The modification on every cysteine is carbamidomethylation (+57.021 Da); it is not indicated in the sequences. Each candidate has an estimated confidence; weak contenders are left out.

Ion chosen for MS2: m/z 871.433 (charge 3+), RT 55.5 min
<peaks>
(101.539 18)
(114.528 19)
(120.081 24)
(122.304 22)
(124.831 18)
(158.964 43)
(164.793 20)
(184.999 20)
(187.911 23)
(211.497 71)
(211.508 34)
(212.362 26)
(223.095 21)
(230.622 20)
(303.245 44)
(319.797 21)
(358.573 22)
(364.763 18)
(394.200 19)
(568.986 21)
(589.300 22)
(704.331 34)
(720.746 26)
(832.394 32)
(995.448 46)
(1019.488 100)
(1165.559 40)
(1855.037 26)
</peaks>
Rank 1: RTYEQGQGVPALFAVYQDASGQAR
Confidence: 90%
Lower-ranked matches: nothing close
Order not fixed by the main ion series: R1-V9, P10-F13, A14-V15, A19-R24
Identified fragments:
<peaks>
(101.539 18) n/a
(114.528 19) n/a
(120.081 24) imm. F
(122.304 22) n/a
(124.831 18) n/a
(158.964 43) n/a
(164.793 20) n/a
(184.999 20) n/a
(187.911 23) n/a
(211.497 71) n/a
(211.508 34) n/a
(212.362 26) n/a
(223.095 21) n/a
(230.622 20) n/a
(303.245 44) n/a
(319.797 21) n/a
(358.573 22) n/a
(364.763 18) n/a
(394.200 19) n/a
(568.986 21) n/a
(589.300 22) y(6)
(704.331 34) y(7)
(720.746 26) n/a
(832.394 32) y(8)
(995.448 46) y(9)
(1019.488 100) b(9)
(1165.559 40) y(11)
(1855.037 26) n/a
</peaks>

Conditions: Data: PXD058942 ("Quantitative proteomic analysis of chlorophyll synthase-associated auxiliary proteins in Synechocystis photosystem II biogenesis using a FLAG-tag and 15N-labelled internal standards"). The sample material stems from Synechocystis sp. PCC 6803. Thylakoid membranes solubilized with dodecyl-maltoside and glycol-diosgenin; anti-FLAG immunoaffinity purification of FLAG-ChlG; eluate spiked with 15N-labelled concatenated peptide standard; Lys-C/trypsin digestion; LC-MS/MS on Q Exactive HF. Sample details: strain: FLAG-ChlG/ΔchlG/ΔhliC; genotype: FLAG-tagged ChlG, chlG deletion, hliC knockout; material: thylakoid membranes; treatment: high light (300 µmol photons m-2 s-1); time: 2 h high light; medium: BG11; extract: anti-FLAG pulldown of FLAG-ChlG complexes. Digestion was done with trypsin. Data acquired on Q Exactive HF.